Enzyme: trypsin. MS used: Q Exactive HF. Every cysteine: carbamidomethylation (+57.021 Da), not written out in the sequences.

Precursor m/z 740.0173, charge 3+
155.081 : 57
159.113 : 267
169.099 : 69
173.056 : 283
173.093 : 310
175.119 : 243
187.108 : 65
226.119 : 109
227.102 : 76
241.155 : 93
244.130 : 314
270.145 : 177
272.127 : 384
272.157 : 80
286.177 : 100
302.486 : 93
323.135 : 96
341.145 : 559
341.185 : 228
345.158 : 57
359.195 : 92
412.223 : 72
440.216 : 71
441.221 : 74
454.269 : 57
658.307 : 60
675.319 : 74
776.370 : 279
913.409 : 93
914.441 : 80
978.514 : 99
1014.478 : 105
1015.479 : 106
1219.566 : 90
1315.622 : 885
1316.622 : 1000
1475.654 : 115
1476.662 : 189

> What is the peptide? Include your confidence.
* DGVSVTALCPGFTHTSFHER	secure

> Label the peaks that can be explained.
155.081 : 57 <internal PG>
159.113 : 267 <internal VS-CO>
169.099 : 69 <internal VS-H2O>
173.056 : 283 <b2>
173.093 : 310 <internal TA>
175.119 : 243 <y1>
187.108 : 65 <internal VS>
226.119 : 109 <none>
227.102 : 76 <none>
241.155 : 93 <none>
244.130 : 314 <a3>
270.145 : 177 <none>
272.127 : 384 <b3>
272.157 : 80 <none>
286.177 : 100 <internal VSV>
302.486 : 93 <none>
323.135 : 96 <none>
341.145 : 559 <b4-H2O>
341.185 : 228 <none>
345.158 : 57 <internal ALC>
359.195 : 92 <internal SVTA>
412.223 : 72 <none>
440.216 : 71 <b5-H2O>
441.221 : 74 <y3>
454.269 : 57 <none>
658.307 : 60 <none>
675.319 : 74 <y5>
776.370 : 279 <y6>
913.409 : 93 <none>
914.441 : 80 <none>
978.514 : 99 <none>
1014.478 : 105 <y8>
1015.479 : 106 <y8+i>
1219.566 : 90 <none>
1315.622 : 885 <y11>
1316.622 : 1000 <y11+i>
1475.654 : 115 <y12>
1476.662 : 189 <y12+i>

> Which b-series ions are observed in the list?
b2 and b3.